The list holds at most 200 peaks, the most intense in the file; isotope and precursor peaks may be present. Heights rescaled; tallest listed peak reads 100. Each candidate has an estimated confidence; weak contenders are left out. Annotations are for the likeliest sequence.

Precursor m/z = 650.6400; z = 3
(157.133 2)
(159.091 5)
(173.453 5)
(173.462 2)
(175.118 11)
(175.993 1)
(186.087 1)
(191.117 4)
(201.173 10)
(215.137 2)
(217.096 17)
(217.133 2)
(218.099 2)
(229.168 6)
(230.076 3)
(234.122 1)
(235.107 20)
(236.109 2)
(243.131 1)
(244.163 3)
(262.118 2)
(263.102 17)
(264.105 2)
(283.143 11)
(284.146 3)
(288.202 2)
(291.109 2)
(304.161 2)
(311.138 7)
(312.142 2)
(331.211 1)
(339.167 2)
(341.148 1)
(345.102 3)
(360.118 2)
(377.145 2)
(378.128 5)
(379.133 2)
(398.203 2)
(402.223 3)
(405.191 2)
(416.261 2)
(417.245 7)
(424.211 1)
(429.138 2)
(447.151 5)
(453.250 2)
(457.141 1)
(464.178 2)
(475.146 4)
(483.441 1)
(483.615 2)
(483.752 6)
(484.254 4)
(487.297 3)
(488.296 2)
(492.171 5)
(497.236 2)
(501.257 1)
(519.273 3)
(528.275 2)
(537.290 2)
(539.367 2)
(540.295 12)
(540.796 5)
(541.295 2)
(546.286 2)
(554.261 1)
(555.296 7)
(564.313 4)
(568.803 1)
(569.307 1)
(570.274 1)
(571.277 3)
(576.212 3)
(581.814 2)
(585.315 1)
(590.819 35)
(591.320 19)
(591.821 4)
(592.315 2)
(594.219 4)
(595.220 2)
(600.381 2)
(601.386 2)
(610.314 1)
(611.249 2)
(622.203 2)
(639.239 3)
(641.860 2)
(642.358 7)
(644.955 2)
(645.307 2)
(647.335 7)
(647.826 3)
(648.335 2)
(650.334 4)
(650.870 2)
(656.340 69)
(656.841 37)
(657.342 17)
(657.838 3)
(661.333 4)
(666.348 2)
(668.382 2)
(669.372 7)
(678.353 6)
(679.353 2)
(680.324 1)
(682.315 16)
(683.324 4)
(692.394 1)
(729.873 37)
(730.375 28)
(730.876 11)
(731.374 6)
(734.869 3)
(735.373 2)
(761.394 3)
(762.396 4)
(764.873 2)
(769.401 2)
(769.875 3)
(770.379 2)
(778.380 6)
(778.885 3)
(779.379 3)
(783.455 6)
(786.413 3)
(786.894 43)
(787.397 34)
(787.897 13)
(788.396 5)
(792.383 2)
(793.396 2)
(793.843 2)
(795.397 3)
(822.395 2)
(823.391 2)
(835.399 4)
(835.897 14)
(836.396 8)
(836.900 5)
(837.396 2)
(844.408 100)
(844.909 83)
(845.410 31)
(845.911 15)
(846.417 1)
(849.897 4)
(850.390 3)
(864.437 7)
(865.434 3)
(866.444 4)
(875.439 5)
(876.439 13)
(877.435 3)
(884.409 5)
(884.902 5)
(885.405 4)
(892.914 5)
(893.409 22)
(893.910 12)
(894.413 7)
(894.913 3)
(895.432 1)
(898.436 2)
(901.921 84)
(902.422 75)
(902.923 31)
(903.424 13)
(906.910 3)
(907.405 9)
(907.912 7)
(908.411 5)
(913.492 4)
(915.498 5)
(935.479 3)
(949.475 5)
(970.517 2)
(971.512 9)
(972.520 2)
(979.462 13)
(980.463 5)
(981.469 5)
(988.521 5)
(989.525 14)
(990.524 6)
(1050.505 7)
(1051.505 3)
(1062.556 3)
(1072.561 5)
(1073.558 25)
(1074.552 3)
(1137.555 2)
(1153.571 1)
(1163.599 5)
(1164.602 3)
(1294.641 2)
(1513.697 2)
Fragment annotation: 175.118 is y1 +R | 304.161 is y2 +E | 417.245 is y3 +L | 546.286 is y4 +E | 647.335 is y5 +T | 402.223 is y6(2+) +R | 483.752 is y7(2+) +Y | 540.295 is y8(2+) +L | 590.819 is y9(2+) +T | 656.340 is y10(2+) +M | 729.873 is y11(2+) +F | 786.894 is y12(2+) +N | 844.408 is y13(2+) +D | 901.921 is y14(2+) +D | 263.102 is b2 +FD | 378.128 is b3 +D | 492.171 is b4 +N | 639.239 is b5 +F | 528.275 is y4-H2O | 786.413 is y6-NH3 | 949.475 is y7-NH3 | 1062.556 is y8-NH3 | 1163.599 is y9-NH3 | 581.814 is y9-H2O(2+) | 1294.641 is y10-NH3 | 647.826 is y10-NH3(2+) | 778.380 is y12-NH3(2+) | 835.399 is y13-H2O(2+) | 835.897 is y13-NH3(2+) | 892.914 is y14-H2O(2+) | 893.409 is y14-NH3(2+) | 360.118 is b3-H2O | 475.146 is b4-NH3 | 235.107 is a2 | 464.178 is a4 | 611.249 is a5 | 215.137 is int(TL) | 230.076 is int(DN) | 234.122 is int(NF-CO) | 243.131 is int(EL) | 262.118 is int(NF) | 345.102 is int(DDN) | 377.145 is int(DNF) | 236.109 is a2 iso1 | 264.105 is b2 iso1 | 379.133 is b3 iso1 | 484.254 is y7(2+) iso1 | 540.796 is y8(2+) iso1 | 541.295 is y8(2+) iso2 | 591.320 is y9(2+) iso1 | 591.821 is y9(2+) iso2 | 648.335 is y5 iso1 | 656.841 is y10(2+) iso1 | 657.342 is y10(2+) iso2 | 657.838 is y10(2+) iso3 | 730.375 is y11(2+) iso1 | 730.876 is y11(2+) iso2 | 731.374 is y11(2+) iso3 | 778.885 is y12-NH3(2+) iso1 | 787.397 is y12(2+) iso1 | 787.897 is y12(2+) iso2 | 788.396 is y12(2+) iso3 | 836.396 is y13-NH3(2+) iso1 | 836.900 is y13-NH3(2+) iso2 | 837.396 is y13-NH3(2+) iso3 | 844.909 is y13(2+) iso1 | 845.410 is y13(2+) iso2 | 845.911 is y13(2+) iso3 | 893.910 is y14-NH3(2+) iso1 | 894.413 is y14-NH3(2+) iso2 | 894.913 is y14-NH3(2+) iso3 | 902.422 is y14(2+) iso1 | 902.923 is y14(2+) iso2 | 903.424 is y14(2+) iso3 | 1164.602 is y9-NH3 iso1
Matches:
* FDDNFMTLYRTELER: 99%
Formula: C86H128N22O28S | Calculated monoisotopic mass: 1948.8989 Da | Intensity explained: 69% | Measured neutral mass: 1948.898 Da | Residues whose order the peaks leave open: none

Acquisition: The sample: material: cell lysate; treatment: vehicle (DMSO); time: 4 h. Proteins were proteolysed with trypsin. Tandem mass spectra were obtained on Orbitrap Fusion.